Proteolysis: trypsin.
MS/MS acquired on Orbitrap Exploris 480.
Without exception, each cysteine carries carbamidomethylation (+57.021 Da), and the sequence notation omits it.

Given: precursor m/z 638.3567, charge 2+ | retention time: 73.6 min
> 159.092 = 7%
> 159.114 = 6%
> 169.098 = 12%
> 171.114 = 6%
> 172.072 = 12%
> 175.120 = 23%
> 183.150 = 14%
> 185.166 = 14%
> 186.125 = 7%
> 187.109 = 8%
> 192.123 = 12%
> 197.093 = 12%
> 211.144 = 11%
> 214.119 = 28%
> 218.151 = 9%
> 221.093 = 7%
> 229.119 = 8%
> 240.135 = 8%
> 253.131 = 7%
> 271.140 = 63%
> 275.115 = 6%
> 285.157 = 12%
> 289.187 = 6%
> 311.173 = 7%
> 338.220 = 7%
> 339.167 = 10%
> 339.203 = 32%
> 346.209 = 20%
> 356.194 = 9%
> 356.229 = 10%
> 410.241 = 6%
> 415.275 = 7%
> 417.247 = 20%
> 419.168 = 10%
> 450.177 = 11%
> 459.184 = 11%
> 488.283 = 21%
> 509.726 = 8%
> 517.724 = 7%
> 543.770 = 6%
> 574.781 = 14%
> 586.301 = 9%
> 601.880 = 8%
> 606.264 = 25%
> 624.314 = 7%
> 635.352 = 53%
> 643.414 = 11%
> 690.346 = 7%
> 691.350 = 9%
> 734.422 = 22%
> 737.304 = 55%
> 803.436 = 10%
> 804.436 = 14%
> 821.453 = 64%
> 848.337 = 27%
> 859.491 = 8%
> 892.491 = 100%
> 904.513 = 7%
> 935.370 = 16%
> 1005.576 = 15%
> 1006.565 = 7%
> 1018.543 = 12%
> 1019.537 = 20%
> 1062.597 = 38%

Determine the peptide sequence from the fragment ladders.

Given a precursor m/z of 638.3567 and a charge of 2+, the neutral mass equals 1274.699 Da.

The y series goes from the C-terminus, and its starting value is water plus a proton (19.018):
y2 218.151: +199.133 = a gap, perhaps A + K
y3 289.187: +71.036 = A
y4 346.209: +57.022 = G
y5 417.247: +71.038 = A
y6 488.283: +71.036 = A
y7 635.352: +147.069 = F
y8 734.422: +99.070 = V
y9 821.453: +87.031 = S
y10 892.491: +71.038 = A
y11 1005.576: +113.085 = L/I
y12 1062.597: +57.021 = G
Spacing between the final y ion and MH+: 213.11 = a gap, perhaps G + R, or N + V

Reading from the N-terminal end, the b series starts at a proton (1.007):
b2 214.119: +213.112 = a gap, perhaps G + R, or N + V
b3 271.140: +57.021 = G

So far the sequence reads {213.112}GLASVFAAGA{199.133}, with masses in place of the unread parts. Mass does not tell L from I, so L stands for either.

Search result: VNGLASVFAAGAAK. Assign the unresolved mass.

Gap 213.112 -> VN (213.111)
Gap 199.133 -> AK (199.132)
Peptide mass: 1274.698 Da (calculated).

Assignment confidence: firm
Peak labels:
ion	m/z
internal SV-CO	159.114
internal SV-H2O	169.098
internal GL	171.114
internal NG	172.072
a2+	186.125
internal SV	187.109
b2-NH3+	197.093
b2+	214.119
y2+	218.151
b3-H2O+	253.131
b3+	271.140
internal NGL	285.157
y3+	289.187
y4+	346.209
internal NGLA	356.194
y5+	417.247
y6+	488.283
y7+	635.352
y8+	734.422
y9-H2O+	803.436
y9+	821.453
y10+	892.491
y11+	1005.576
y12+	1062.597